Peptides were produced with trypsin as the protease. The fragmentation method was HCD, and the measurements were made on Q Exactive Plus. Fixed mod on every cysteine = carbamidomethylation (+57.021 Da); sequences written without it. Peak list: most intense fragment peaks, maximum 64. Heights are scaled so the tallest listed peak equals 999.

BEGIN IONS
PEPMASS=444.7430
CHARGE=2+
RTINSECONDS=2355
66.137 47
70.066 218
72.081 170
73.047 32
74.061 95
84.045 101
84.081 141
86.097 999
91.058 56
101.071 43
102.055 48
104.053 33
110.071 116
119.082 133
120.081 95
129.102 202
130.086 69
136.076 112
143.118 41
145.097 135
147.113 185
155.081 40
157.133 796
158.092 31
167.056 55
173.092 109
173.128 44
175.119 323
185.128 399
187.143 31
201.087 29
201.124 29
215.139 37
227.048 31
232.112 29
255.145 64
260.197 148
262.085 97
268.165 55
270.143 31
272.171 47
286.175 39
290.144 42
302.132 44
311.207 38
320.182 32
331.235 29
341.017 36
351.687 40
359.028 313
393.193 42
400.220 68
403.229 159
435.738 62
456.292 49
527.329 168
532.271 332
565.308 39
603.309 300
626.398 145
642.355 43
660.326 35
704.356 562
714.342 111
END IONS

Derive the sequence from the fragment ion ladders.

The precursor at m/z 444.7430 with charge 2+ has a neutral mass of 887.471 Da.

y fragments, read from the C-terminus, starting with one water and one proton (19.018):
y1 175.119: +156.101 = R
y2 290.144: +115.025 = D
y3 403.229: +113.085 = L/I
y4 532.271: +129.042 = E
y5 603.309: +71.038 = A
y6 704.356: +101.047 = T
Remainder from the last y ion to MH+: 184.12 = possibly A + L/I (order not shown)

Start at 1.007 (a proton) and follow the b series from the N-terminus:
b2 185.128: +184.121 = possibly A + L/I (order not shown)
b3 286.175: +101.047 = T

Partial sequence: [184.121]TAELDR. Leu and Ile weigh the same, so both are written L.

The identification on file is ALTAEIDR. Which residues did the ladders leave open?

184.121 = AL (calculated 184.121)
The whole peptide comes to 887.471 Da, against 887.471 measured.

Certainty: 99%
Annotated peaks: 86.097: imm. L/I; 157.133: a2; 704.356: y6; 185.128: b2; 532.271: y4; 175.119: y1; 603.309: y5; 403.229: y3; 145.097: int TA-CO; 173.092: int TA; 84.045: imm. E-H2O; 74.061: imm. T; 400.220: y7-H2O^2+; 435.738: prec-H2O^2+; 268.165: b3-H2O; 102.055: imm. E; 302.132: int TAE; 290.144: y2; 155.081: int TA-H2O; 286.175: b3; 215.139: int LT; 187.143: int LT-CO; 158.092: y1-NH3; 201.087: int AE